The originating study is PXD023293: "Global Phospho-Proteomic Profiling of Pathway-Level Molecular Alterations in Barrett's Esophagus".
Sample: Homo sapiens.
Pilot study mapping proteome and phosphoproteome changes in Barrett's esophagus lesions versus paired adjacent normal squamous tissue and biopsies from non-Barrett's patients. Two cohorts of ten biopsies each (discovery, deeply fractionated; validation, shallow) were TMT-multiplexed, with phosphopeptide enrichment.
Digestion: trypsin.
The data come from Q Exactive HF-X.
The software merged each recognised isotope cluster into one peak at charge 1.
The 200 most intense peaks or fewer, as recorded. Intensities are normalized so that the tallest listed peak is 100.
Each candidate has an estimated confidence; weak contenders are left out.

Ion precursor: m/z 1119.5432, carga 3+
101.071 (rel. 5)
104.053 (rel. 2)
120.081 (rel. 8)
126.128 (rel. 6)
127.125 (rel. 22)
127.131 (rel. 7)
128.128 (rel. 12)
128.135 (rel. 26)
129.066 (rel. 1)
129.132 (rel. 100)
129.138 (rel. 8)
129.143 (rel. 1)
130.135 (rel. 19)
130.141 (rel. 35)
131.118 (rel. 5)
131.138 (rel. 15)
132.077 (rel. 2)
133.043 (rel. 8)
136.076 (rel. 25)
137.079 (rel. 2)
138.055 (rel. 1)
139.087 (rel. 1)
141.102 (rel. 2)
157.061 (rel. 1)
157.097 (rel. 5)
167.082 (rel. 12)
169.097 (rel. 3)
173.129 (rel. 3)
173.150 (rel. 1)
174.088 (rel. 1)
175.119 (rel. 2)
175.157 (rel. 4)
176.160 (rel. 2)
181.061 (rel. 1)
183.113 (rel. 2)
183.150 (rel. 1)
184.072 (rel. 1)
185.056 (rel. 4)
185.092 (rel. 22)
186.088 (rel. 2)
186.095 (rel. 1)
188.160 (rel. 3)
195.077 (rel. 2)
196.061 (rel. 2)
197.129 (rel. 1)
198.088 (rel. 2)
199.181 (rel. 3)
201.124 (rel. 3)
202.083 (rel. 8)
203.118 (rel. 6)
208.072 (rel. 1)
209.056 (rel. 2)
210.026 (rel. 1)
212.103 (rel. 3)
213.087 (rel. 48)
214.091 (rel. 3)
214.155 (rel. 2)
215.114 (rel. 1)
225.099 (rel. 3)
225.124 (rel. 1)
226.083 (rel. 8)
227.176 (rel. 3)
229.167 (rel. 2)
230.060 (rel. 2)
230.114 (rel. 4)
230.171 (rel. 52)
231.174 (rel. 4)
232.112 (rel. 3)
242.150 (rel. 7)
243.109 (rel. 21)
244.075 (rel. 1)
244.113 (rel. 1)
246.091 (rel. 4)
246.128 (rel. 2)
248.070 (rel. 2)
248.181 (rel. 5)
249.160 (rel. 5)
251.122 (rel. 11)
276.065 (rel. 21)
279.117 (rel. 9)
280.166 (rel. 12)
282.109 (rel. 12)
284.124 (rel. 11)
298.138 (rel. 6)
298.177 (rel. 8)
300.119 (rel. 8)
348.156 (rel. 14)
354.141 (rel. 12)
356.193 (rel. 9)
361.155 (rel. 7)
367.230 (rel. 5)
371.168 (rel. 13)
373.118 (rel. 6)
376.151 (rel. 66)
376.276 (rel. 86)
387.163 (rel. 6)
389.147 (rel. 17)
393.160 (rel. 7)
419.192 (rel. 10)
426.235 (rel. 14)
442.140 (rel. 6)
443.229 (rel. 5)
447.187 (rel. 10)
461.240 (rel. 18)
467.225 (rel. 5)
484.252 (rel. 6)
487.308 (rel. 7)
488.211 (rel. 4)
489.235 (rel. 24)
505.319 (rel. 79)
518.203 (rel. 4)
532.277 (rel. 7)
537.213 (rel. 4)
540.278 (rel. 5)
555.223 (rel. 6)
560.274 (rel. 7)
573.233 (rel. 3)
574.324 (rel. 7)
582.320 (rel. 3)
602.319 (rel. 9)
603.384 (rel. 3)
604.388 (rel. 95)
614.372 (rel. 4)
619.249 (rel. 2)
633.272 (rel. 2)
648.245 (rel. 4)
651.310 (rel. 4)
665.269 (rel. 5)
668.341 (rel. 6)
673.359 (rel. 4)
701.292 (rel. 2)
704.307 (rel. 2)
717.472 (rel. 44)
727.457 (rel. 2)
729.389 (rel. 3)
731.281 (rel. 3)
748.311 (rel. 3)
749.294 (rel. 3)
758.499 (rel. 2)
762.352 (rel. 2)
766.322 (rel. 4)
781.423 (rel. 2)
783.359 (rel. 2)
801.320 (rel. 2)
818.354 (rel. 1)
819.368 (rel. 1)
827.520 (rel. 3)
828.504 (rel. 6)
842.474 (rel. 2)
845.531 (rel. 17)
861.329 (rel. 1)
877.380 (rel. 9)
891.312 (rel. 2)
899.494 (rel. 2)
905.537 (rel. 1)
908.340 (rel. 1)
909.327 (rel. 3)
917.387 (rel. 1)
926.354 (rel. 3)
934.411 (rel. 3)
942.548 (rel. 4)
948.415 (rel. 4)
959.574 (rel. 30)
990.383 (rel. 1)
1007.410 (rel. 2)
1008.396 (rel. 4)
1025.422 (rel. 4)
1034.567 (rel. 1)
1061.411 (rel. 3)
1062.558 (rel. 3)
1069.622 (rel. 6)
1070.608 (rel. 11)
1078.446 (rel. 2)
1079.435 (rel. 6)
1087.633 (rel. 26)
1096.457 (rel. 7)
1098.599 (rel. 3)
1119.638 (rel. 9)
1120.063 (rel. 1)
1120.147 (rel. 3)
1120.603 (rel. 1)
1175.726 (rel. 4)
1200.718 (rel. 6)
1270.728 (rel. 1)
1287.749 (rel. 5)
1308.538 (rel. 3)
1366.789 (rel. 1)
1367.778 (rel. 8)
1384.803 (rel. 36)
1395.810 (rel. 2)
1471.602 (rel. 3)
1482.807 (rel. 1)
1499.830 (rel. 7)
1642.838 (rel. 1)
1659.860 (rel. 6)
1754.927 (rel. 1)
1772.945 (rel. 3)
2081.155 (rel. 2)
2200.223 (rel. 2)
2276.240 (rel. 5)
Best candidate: FMNSGQTC(+57.02)VAPDYILC(+57.02)DPSIQNQIVEK(+229.16) - firm, 99%
Modifications: carbamidomethylation on C8, carbamidomethylation on C16 and a TMT 6/10/11-plex tag on K27 | Calculated mass: 3355.6090 Da | Precursor mass error: -0.4 ppm | Matched intensity: 82% | Bond coverage: 23 of 26
Assigned peaks:
129.13 reporter
604.39 y3
376.28 y1
505.32 y2
376.15 PDY internal
230.17 cleaved tag
213.09 PD internal
717.47 y4
1384.80 y10
130.14 reporter
959.57 y6
1087.63 y7
128.14 reporter
136.08 imm(Y)
489.24 PDYI internal
127.13 reporter
185.09 PS internal
276.07 C(+57.02)D internal
243.11 QN internal
130.14 reporter
389.15 LC(+57.02)D internal
845.53 y5
131.14 reporter
426.24 PSIQ internal
371.17 QNQ internal
282.11 DPS-H2O internal
280.17 PSI-H2O internal
167.08 PS-H2O internal
128.13 reporter
1070.61 y7-NH3
251.12 a2
284.12 APD internal
447.19 APDY internal
279.12 b2
356.19 IQN internal
602.32 PDYIL internal
1367.78 y10-NH3
120.08 imm(F)
129.14 reporter
298.18 PSI internal
202.08 NS internal
300.12 DPS internal
133.04 imm(C(cam))
361.16 TC(+57.02)V internal
1096.46 b10
393.16 b3
242.15 IQ internal
127.13 reporter
487.31 y2-H2O
1499.83 y11
387.16 NSGQ internal
1069.62 y7-H2O
373.12 C(+57.02)DP internal
668.34 PSIQNQ internal
126.13 reporter
828.50 y5-NH3
1659.86 y12
1200.72 y8
1079.44 b10-NH3
484.25 IQNQ internal
157.10 PS-CO internal
540.28 PSIQN internal
101.07 imm(Q)
665.27 b6
443.23 SIQN internal
1287.75 y9
230.11 QT internal
766.32 b7
648.25 b6-NH3
246.09 MN internal
537.21 b5
1008.40 b9-NH3
942.55 y6-NH3
231.17 cleaved tag 13C
1025.42 b9
1471.60 b13
199.18 IL-CO internal
1772.95 y13
214.09 PD internal 13C
173.13 SI-CO internal
827.52 y5-H2O
227.18 IL internal
926.35 b8
1308.54 b12
909.33 b8-NH3
212.10 QT-H2O internal
201.12 SI internal
749.29 b7-NH3
169.10 AP internal
748.31 b7-H2O
762.35 PDYILC(+57.02) internal
214.16 IQ-CO internal
248.07 C(+57.02)D-CO internal
186.09 GQ internal
104.05 imm(M)
141.10 AP-CO internal
183.11 SI-H2O internal
1078.45 b10-H2O
137.08 imm(Y) 13C
1007.41 b9-H2O
174.09 NS-CO internal
244.11 QN internal 13C
1482.81 y11-NH3
1270.73 y9-NH3
1642.84 y12-NH3
129.14 reporter
908.34 b8-H2O
184.07 NS-H2O internal
186.10 PS internal 13C
1754.93 y13-H2O
1366.79 y10-H2O
215.11 QN-CO internal